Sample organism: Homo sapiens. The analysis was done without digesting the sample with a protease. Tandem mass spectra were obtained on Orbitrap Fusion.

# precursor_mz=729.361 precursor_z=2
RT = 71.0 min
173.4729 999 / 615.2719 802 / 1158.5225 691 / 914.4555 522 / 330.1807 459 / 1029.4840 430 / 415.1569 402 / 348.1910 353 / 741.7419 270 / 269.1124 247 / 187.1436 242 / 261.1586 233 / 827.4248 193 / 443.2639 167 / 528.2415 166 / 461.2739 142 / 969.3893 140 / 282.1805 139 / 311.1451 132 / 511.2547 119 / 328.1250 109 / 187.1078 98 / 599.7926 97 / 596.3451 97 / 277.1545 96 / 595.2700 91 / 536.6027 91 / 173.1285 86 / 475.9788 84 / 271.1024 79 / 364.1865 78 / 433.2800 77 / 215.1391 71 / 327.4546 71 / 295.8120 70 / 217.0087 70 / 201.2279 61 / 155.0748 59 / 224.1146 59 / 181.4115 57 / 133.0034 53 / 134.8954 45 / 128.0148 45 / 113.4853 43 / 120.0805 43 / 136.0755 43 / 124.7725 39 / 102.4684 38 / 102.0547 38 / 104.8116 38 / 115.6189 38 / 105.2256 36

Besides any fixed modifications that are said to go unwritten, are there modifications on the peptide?
No, there is none to report.

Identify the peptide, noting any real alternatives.
VSIEDSVISLSGDH
Posterior probability: 99%
Runners-up: -

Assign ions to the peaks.
102.0547 → immonium E
187.1078 → b2+
271.1024 → y2+
282.1805 → b3-H2O+
328.1250 → y3+
415.1569 → y4+
528.2415 → y5+
615.2719 → y6+
827.4248 → y8+
914.4555 → y9+
1029.4840 → y10+
1158.5225 → y11+

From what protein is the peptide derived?
Superoxide dismutase [Cu-Zn] (SOD1, P00441), residues 98 to 111.

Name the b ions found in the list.
b2.

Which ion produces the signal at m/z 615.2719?
Peak at m/z 615.2719, assigned y6+: the last 6 residues (SLSGDH), charge 1+.